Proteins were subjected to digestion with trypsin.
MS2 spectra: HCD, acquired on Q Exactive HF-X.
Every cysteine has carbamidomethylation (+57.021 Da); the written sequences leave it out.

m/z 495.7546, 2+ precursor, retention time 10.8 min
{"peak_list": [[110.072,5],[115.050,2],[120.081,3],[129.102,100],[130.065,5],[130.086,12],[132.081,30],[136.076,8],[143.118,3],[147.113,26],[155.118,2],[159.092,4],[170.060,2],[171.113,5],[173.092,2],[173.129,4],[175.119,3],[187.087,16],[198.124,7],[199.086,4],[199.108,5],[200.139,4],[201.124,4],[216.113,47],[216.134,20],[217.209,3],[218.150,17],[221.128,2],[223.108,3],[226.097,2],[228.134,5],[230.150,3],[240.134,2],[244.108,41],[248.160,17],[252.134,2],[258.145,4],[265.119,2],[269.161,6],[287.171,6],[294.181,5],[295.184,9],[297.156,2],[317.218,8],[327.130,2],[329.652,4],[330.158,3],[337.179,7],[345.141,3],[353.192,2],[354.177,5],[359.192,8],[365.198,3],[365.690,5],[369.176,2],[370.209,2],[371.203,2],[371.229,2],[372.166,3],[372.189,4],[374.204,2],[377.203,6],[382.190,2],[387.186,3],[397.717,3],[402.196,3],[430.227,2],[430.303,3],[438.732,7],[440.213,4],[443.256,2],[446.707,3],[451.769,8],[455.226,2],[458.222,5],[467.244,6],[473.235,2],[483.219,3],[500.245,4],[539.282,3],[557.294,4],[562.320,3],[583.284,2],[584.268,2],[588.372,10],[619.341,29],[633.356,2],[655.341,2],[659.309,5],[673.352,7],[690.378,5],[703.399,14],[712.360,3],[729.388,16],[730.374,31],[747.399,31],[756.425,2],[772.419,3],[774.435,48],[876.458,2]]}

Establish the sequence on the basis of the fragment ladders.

The neutral mass of the precursor (m/z 495.7546, 2+) is 989.495 Da.

The y-ion series, read from the C-terminus, with a start of 19.018 (water plus a proton):
y1 147.113: +128.095 = K
y2 248.160: +101.047 = T
y3 377.203: +129.043 = E
y 619.341: +242.138 = a gap, perhaps E + L/I, or K + N
y 747.399: +128.058 = Q
MH+ minus the last y ion: 243.10 = a gap, perhaps D + K, or D + Q, or E + N, or G + W

From a start of one proton (1.007), the b ions read from the N-terminal end:
b2 244.108: +243.101 = a gap, perhaps D + Q, or E + N, or G + W
b3 372.166: +128.058 = Q

So far the sequence reads {243.101}Q{242.138}ETK, with masses in place of the unread parts.

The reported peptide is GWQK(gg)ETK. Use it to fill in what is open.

GW accounts for the 243.101 gap (calc. 243.101).
K(gg) accounts for the 242.138 gap (calc. 242.138).
Calculated mass 989.493 Da; observed 989.495 Da.

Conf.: very strong
Labelled peaks:
129.10,y1-H2O
216.11,a2
244.11,b2
747.40,y5
730.37,y5-NH3
619.34,y4
147.11,y1
248.16,y2
729.39,y5-H2O
130.09,y1-NH3
359.19,y3-H2O
467.24,y6 2+
377.20,y3
365.69,y5-NH3 2+
159.09,immonium W
500.25,internal-QK(gg)E
230.15,y2-H2O
365.20,y5-H2O 2+
372.17,b3
374.20,y5 2+
226.10,b2-H2O
473.24,internal-K(gg)ET
455.23,internal-K(gg)ET-H2O
Looks chimeric with: SKADGTLVAK (2+), giving b2 216.13, y2 218.15, b3 287.17, y3 317.22, b4 402.20, y4 430.30, y6 588.37, b7 673.35, y7 703.40, b8 772.42, y8 774.44